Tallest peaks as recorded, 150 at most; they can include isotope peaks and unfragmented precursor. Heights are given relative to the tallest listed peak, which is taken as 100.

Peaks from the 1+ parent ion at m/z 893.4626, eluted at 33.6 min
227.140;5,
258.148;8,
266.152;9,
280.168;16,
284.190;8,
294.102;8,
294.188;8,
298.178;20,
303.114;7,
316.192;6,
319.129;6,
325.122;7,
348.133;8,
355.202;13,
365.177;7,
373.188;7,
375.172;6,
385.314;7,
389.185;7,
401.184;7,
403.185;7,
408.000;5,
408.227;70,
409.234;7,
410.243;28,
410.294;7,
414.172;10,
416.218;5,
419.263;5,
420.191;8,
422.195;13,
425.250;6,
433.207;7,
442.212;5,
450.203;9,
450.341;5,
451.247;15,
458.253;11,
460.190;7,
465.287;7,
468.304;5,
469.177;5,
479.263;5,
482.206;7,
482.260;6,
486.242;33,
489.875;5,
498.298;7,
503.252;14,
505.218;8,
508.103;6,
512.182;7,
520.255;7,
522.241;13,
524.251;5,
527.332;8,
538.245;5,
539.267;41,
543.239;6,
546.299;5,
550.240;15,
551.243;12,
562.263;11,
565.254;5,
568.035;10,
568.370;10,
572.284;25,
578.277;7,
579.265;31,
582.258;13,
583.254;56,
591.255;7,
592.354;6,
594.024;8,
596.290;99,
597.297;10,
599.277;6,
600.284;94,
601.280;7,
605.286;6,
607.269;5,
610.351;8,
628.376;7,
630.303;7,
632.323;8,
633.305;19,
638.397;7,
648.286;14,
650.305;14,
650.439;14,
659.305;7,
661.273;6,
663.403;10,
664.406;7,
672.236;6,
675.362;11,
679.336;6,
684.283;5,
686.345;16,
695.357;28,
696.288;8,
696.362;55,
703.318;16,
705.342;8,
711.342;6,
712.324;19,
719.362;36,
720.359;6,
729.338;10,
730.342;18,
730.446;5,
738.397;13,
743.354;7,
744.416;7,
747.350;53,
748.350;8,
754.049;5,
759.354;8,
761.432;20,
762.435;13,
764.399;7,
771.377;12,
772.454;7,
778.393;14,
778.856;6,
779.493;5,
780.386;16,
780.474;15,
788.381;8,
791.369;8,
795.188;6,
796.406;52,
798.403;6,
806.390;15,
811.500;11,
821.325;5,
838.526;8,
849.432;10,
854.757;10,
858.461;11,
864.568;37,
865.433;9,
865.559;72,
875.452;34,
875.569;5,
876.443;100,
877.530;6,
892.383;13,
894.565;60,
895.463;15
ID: PTVGMNFK
Match confidence: high, 99%
Modifications: none | Formula: C40H64N10O11S | Monoisotopic mass: 892.4477 Da | Intensity explained: 41% | Cleavages seen: 7 of 7 | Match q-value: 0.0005 | Protein match: Small ribosomal subunit protein eS17 (RPS17, P08708) | Position in protein: 122-129 | Precursor neutral mass: 892.455 Da | Residues whose order the peaks leave open: none
Explained peaks: y3 408.227, y4 539.267, y5 596.290, y6 695.357, y7 796.406, b3 298.178, b4 355.202, b5 486.242, b6 600.284, b7 747.350, y4-NH3 522.241, y5-NH3 579.265, y7-H2O 778.393, b6-NH3 583.254, b7-H2O 729.338, a5 458.253, a6 572.284, a7 719.362, precursor-H2O 875.452, precursor-NH3 876.443, internal TVG 258.148, internal GMN 303.114, internal TVGM 389.185, y3 isotope 409.234, y5 isotope 597.297, b6 isotope 601.280, a7 isotope 720.359, b7 isotope 748.350

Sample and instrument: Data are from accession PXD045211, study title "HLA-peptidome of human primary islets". The sample was prepared from Homo sapiens. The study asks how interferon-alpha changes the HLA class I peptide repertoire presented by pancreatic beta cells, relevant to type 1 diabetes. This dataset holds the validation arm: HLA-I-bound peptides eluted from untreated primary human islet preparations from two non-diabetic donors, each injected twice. Recorded for this sample: material: pancreatic islets; clinical group: non-diabetic donor; treatment: none (untreated); extract: HLA class I-bound peptides (W6/32 immunoprecipitation). The workflow contained no protease digestion step. The experiment used timsTOF SCP as its mass spectrometer.